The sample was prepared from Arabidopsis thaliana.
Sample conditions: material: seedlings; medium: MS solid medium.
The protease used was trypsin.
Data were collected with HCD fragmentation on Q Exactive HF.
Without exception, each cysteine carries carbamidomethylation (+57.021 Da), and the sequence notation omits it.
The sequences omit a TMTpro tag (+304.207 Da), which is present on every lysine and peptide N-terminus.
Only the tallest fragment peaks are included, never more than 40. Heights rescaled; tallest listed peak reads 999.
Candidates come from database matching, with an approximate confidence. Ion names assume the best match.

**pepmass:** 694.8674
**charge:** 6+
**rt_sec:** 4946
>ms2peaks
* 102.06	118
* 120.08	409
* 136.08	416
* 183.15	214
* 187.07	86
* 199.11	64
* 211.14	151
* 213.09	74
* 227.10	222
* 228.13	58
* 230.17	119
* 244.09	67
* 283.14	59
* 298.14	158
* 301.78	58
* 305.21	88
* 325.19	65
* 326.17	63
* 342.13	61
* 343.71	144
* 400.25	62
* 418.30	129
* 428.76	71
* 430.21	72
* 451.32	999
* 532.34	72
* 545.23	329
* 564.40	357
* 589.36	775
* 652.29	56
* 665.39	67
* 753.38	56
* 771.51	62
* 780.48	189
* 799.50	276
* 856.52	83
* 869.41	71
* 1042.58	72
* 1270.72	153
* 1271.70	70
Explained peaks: 102.06 [imm(E)] | 120.08 [imm(F)] | 136.08 [imm(Y)] | 183.15 [internal PL-CO] | 187.07 [internal GE] | 199.11 [internal PE-CO] | 211.14 [internal PL] | 213.09 [internal DP] | 227.10 [internal PE] | 228.13 [internal LN] | 244.09 [internal GEG] | 283.14 [internal PGGA] | 298.14 [internal PEA] | 305.21 [tag ion] | 325.19 [internal PLN] | 326.17 [internal LDP] | 342.13 [internal EDP] | 418.30 [b(1)] | 430.21 [internal PGGAF] | 451.32 [y(1)] | 532.34 [b(3)] | 545.23 [internal PGGAFD] | 564.40 [y(2)] | 589.36 [b(4)] | 771.51 [a(6)] | 780.48 [y(4)] | 799.50 [b(6)] | 856.52 [b(7)] | 1042.58 [b(9)]
Top candidate: IGGGPLGEGLDPLYPGGAFDPLNLAEDPEAFSELK (90%)
Elemental formula: C178[13C]14H293N39[15N]4O59; Calculated monoisotopic mass: 4163.1600 Da; Error: +0.2 ppm; Intensity explained: 86%; Bond coverage: 9 of 34; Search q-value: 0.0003; Residues whose order the peaks leave open: P5-L6, E8-G9, L10-F31, S32-E33